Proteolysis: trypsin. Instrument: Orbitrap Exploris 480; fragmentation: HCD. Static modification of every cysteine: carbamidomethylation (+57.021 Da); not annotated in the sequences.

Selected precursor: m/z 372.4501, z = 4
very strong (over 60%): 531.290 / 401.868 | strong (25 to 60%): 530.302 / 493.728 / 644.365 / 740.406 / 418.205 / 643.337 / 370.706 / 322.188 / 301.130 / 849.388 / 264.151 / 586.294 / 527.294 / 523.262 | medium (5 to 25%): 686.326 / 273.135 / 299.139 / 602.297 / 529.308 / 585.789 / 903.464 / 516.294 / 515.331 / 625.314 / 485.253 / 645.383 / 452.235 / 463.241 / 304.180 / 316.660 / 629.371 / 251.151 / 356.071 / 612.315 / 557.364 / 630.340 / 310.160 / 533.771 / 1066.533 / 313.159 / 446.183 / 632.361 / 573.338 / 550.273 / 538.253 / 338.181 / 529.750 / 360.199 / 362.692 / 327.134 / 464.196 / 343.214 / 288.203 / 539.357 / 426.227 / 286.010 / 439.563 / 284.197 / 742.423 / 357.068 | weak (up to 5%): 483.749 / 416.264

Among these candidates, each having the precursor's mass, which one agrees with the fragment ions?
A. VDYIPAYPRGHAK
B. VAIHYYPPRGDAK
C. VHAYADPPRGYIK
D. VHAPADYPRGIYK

Option B: VAIHYYPPRGDAK.

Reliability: 99%
Ion assignments: {"b3": 284.20, "y7++": 370.71, "y10+++": 401.87, "y11+++": 439.56, "y8++": 452.24, "y12+++": 463.24, "y9++": 533.77, "y10++": 602.30, "y7": 740.41, "y8": 903.46, "y9": 1066.53}